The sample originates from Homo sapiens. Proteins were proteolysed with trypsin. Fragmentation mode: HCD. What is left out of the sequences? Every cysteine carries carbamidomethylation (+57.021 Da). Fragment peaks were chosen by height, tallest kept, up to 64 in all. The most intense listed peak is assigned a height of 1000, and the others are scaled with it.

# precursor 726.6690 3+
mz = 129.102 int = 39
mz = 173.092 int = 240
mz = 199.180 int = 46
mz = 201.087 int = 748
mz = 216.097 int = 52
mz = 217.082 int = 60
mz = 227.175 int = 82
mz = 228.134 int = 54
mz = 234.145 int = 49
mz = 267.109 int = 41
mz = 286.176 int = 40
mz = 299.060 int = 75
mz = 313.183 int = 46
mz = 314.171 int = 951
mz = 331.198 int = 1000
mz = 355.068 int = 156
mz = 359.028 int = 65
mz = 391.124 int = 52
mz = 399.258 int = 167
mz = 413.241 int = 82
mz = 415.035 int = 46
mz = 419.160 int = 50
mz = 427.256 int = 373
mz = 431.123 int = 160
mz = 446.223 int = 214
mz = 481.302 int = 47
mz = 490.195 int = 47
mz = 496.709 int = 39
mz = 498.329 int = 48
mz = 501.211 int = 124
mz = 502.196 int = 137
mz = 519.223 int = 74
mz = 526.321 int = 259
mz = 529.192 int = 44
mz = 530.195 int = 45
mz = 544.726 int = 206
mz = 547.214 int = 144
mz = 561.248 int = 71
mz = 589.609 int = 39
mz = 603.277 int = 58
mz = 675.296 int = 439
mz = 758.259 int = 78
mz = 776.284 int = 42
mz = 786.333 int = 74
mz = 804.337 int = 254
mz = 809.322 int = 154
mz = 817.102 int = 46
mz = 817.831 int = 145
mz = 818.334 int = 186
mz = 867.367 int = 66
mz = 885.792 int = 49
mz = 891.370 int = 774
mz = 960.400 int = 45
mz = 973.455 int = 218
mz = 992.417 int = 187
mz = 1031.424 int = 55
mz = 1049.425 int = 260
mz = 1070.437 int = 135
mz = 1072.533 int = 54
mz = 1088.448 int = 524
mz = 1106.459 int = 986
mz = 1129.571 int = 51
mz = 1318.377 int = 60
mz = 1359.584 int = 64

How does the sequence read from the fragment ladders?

In neutral form, the 3+ precursor at m/z 726.6690 has a mass of 2176.985 Da.

The y series goes from the C-terminus, and its starting value is water plus a proton (19.018):
y2 234.145: +215.127 = possibly K + S
y3 331.198: +97.053 = P
y4 446.223: +115.025 = D
y5 561.248: +115.025 = D
y6 675.296: +114.048 = N
y7 804.337: +129.041 = E
y8 891.370: +87.033 = S
y9 992.417: +101.047 = T
y10 1049.425: +57.008 = G
y11 1106.459: +57.034 = G
Last y ion to MH+: 1071.53 = a gap of unknown composition

b ions in order from the N-terminus, measured from a proton (1.007):
b2 201.087: +200.080 = possibly A + E
b3 314.171: +113.084 = L/I
b4 427.256: +113.085 = L/I
b5 526.321: +99.065 = V
b ion 973.455: +447.134 = a gap of unknown composition
b ion 1072.533: +99.078 = V
b ion 1129.571: +57.038 = G

The steps fix [200.080 Da]LLV[447.134 Da]VGGTSENDDP[215.127 Da], where a mass stands for residues that they leave open. L stands for leucine or isoleucine, which have the same mass.

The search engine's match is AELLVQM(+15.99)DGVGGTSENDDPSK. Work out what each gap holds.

200.080: AE, 200.080 by calculation
447.134: QM(+15.99)DG, 447.142 by calculation
215.127: SK, 215.127 by calculation
The whole peptide comes to 2176.979 Da, against 2176.985 measured.

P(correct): 0.99
Matched peaks:
- 129.102: y1-H2O
- 173.092: a2
- 199.180: int. LL-CO
- 201.087: b2
- 216.097: int. GGT
- 217.082: int. SE
- 227.175: int. LL
- 228.134: int. VQ
- 234.145: y2
- 286.176: a3
- 313.183: y3-H2O
- 314.171: b3
- 331.198: y3
- 399.258: a4
- 419.160: int. M(+15.99)DGV
- 427.256: b4
- 446.223: y4
- 490.195: int. VQM(+15.99)D
- 496.709: y9^2
- 498.329: a5
- 526.321: b5
- 544.726: y11-H2O^2
- 561.248: y5
- 603.277: y12^2
- 675.296: y6
- 786.333: y7-H2O
- 804.337: y7
- 817.831: y16-H2O^2
- 818.334: y16-NH3^2
- 867.367: y17-H2O^2
- 891.370: y8
- 973.455: b9
- 992.417: y9
- 1031.424: y10-H2O
- 1049.425: y10
- 1072.533: b10
- 1088.448: y11-H2O
- 1106.459: y11
- 1129.571: b11
- 1359.584: y14-H2O